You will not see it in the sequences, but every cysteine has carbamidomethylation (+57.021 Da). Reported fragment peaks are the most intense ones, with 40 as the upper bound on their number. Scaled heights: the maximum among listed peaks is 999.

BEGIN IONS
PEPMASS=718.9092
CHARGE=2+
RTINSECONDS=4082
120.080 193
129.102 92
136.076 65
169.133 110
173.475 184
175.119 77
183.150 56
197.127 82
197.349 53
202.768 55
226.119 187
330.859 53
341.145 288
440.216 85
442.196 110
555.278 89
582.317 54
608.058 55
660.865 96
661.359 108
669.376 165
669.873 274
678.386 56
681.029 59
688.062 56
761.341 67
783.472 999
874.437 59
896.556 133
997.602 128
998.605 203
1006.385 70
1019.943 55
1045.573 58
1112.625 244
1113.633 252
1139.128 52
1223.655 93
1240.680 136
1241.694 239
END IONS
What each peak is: 175.119 [y1]; 783.472 [y7]; 896.556 [y8]; 997.602 [y9]; 1112.625 [y10]; 1240.680 [y11]; 669.376 [y12++]; 197.127 [b2]; 440.216 [b4]; 1223.655 [y11-NH3]; 660.865 [y12-NH3++]; 169.133 [a2]; 226.119 [PQ internal]; 341.145 [PQD internal]; 442.196 [PQDT internal]; 555.278 [PQDTL internal]; 1113.633 [y10 isotope]
Candidate sequences:
  VPQDTLPGVELLR, probability 99%
Modifications: none; Theoretical neutral mass: 1435.8035 Da; Precursor error: +0.3 ppm; Explained intensity: 60%; Bonds covered: 7 of 12; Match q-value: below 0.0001; Protein's organism: Mus musculus; Order taken from the database: P7-L12

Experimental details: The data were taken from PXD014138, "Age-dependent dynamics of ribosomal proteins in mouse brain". Taxon: Mus musculus. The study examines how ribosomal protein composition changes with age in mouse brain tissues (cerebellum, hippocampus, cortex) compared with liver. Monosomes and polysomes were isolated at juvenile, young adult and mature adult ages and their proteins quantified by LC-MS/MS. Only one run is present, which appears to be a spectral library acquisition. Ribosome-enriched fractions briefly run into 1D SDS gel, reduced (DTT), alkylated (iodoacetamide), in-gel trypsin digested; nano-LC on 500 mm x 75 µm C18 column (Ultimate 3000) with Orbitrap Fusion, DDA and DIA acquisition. Recorded for this sample: strain: CD-1 IGS. Protein digestion was performed with trypsin. The measurements were made on Orbitrap Fusion.